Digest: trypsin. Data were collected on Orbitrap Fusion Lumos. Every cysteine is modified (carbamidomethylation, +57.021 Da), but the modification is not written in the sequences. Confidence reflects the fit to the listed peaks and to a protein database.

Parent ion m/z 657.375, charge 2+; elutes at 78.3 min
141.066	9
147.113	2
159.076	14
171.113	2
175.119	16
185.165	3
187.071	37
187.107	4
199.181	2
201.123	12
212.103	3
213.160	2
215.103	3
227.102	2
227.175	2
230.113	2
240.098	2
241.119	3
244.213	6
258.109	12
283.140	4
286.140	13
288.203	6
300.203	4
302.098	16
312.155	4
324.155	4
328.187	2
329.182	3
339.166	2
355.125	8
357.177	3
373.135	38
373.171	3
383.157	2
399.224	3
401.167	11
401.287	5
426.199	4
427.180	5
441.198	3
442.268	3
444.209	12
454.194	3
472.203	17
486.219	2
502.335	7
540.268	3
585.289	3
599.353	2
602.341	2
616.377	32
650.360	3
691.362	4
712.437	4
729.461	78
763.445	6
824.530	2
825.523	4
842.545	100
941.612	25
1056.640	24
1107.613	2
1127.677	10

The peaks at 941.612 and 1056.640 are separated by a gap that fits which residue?
The match is aspartate (D): gap 115.028, residue mass 115.027.

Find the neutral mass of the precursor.
1312.735 Da, found by subtracting 1.00728 from the m/z and multiplying the difference by 2.

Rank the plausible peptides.
ADADVILNTLIR [confident]

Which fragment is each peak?
159.076 = a2, 175.119 = y1, 185.165 = internal VI-CO, 187.071 = b2, 187.107 = internal DV-CO, 199.181 = internal IL-CO, 213.160 = internal VI, 215.103 = internal DV, 227.175 = internal IL, 230.113 = a3, 240.098 = b3-H2O, 258.109 = b3, 286.140 = internal ADV, 288.203 = y2, 302.098 = internal DAD, 328.187 = internal DVI, 329.182 = internal LNT, 355.125 = b4-H2O, 373.135 = b4, 399.224 = internal ADVI, 401.167 = internal DADV, 401.287 = y3, 442.268 = internal ILNT, 444.209 = a5, 454.194 = b5-H2O, 472.203 = b5, 502.335 = y4, 585.289 = b6, 599.353 = y5-NH3, 616.377 = y5, 712.437 = y6-NH3, 729.461 = y6, 824.530 = y7-H2O, 825.523 = y7-NH3, 842.545 = y7, 941.612 = y8, 1056.640 = y9, 1127.677 = y10

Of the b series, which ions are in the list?
b2, b3, b4, b5 and b6.

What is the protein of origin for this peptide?
Protein transport protein Sec24, putative (EHI_048310, A0A8U0WPL7), residues 605 to 616.